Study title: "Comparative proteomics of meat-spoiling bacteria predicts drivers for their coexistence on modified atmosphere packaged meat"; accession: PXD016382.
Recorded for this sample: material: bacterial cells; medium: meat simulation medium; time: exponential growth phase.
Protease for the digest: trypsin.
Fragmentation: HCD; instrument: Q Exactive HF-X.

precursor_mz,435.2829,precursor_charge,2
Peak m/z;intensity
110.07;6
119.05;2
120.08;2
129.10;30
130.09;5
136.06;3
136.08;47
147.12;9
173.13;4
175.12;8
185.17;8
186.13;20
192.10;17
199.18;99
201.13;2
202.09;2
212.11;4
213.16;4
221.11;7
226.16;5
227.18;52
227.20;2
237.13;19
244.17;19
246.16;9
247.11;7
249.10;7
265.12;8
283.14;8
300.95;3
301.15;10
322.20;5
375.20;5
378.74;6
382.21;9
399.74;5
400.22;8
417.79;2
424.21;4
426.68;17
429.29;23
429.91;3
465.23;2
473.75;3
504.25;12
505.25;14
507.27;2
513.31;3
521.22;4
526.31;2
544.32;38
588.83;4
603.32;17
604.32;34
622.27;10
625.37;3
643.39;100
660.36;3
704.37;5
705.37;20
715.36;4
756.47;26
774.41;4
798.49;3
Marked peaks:
147.12 y1 +K
244.17 y2 +P
429.29 y4 +GK
544.32 y5 +D
643.39 y6 +V
322.20 y6++
756.47 y7 +L
378.74 y7++
227.18 b2 +IL
129.10 y1-H2O
130.09 y1-NH3
226.16 y2-H2O
526.31 y5-H2O
625.37 y6-H2O
199.18 a2
185.17 int(LV-CO)
186.13 int(GK)
213.16 int(LV)
301.15 int(DGK)
400.22 int(VDGK)
Top candidate: ILVDGKPK
How sure: confident
Runners-up: none
Modifications: none
Calculated mass: 868.5382 Da
Explained intensity: 57%
Bonds covered: 6 of 7
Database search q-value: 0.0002